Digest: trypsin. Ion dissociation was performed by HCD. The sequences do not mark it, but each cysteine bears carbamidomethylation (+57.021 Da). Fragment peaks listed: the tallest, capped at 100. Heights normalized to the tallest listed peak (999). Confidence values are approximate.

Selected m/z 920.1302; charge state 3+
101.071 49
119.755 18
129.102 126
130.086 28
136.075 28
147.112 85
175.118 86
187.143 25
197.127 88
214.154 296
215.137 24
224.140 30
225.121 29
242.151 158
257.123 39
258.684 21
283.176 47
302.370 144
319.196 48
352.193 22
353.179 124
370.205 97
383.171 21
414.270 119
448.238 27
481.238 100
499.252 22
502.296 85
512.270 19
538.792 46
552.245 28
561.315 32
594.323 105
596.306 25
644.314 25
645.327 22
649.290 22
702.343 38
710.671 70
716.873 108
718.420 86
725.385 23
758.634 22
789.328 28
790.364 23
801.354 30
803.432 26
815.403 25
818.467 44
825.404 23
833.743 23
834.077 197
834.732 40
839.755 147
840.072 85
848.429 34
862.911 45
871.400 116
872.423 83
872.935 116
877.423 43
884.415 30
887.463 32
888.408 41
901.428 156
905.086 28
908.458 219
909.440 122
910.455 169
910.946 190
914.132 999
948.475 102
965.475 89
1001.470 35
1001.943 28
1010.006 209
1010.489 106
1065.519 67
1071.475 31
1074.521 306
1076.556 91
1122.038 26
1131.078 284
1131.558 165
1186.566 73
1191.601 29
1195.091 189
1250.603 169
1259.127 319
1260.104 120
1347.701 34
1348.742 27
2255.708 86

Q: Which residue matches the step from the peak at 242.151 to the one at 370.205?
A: Delta = 128.054; match: glutamine (Q) (residue mass 128.059).

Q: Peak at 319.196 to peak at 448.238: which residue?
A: The match is glutamate (E): gap 129.042, residue mass 129.043.

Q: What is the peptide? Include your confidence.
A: QIQQLESNNRDLQDKNCLLETAK, probability 99%

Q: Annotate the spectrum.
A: 147.112 = y1; 319.196 = y3; 448.238 = y4; 561.315 = y5; 948.475 = y8; 1076.556 = y9; 538.792 = y9++; 1191.601 = y10; 596.306 = y10++; 716.873 = y12++; 1010.006 = y17++; 1074.521 = y18++; 1131.078 = y19++; 1195.091 = y20++; 1259.127 = y21++; 242.151 = b2; 370.205 = b3; 129.102 = y1-H2O; 130.086 = y1-NH3; 1001.470 = y17-NH3++; 1065.519 = y18-H2O++; 1122.038 = y19-H2O++; 1186.566 = y20-NH3++; 1250.603 = y21-NH3++; 224.140 = b2-H2O; 225.121 = b2-NH3; 352.193 = b3-H2O; 353.179 = b3-NH3; 481.238 = b4-NH3; 594.323 = b5-NH3; 101.071 = a1; 214.154 = a2; 914.132 = p-H2O+++; 257.123 = QQ internal; 499.252 = QQLE internal

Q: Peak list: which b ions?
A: b2 and b3.